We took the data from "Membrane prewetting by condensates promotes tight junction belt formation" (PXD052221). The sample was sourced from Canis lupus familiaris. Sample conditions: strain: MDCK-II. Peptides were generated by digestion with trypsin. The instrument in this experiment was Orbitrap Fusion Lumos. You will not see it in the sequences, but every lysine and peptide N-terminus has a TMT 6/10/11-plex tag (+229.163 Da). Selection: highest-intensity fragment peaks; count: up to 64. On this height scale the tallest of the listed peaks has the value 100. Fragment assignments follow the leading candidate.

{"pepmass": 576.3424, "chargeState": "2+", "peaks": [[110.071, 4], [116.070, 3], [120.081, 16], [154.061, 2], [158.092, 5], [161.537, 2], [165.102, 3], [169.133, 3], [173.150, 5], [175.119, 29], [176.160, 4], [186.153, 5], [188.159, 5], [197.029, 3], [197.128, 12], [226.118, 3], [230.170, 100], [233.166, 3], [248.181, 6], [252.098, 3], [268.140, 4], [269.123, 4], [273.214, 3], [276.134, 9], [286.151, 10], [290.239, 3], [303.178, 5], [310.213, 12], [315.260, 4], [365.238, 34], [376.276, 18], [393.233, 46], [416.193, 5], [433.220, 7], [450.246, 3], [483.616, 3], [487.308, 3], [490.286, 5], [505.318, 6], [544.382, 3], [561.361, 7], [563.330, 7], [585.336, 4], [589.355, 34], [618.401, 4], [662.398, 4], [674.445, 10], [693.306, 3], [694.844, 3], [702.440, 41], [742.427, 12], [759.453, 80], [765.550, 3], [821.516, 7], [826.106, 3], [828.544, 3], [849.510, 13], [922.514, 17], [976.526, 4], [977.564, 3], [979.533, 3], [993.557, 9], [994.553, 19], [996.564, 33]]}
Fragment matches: 175.119 is y1; 303.178 is y2; 450.246 is y3; 563.330 is y4; 662.398 is y5; 759.453 is y6; 393.233 is b1; 490.286 is b2; 589.355 is b3; 702.440 is b4; 849.510 is b5; 977.564 is b6; 158.092 is y1-NH3; 286.151 is y2-NH3; 433.220 is y3-NH3; 742.427 is y6-NH3; 365.238 is a1; 561.361 is a3; 674.445 is a4; 821.516 is a5; 169.133 is int. PV-CO; 197.128 is int. PV; 276.134 is int. FQ; 310.213 is int. PVL; 585.336 is int. PVLFQ; 120.081 is immonium F; 230.170 is tag ion
Assignment: YPVLFQR (firm, 99%)
PTMs: only the fixed ones
Mass error: +0.1 ppm
Matched intensity: 71%
Backbone bonds with an ion: 6 of 6
Measured neutral mass: 1150.670 Da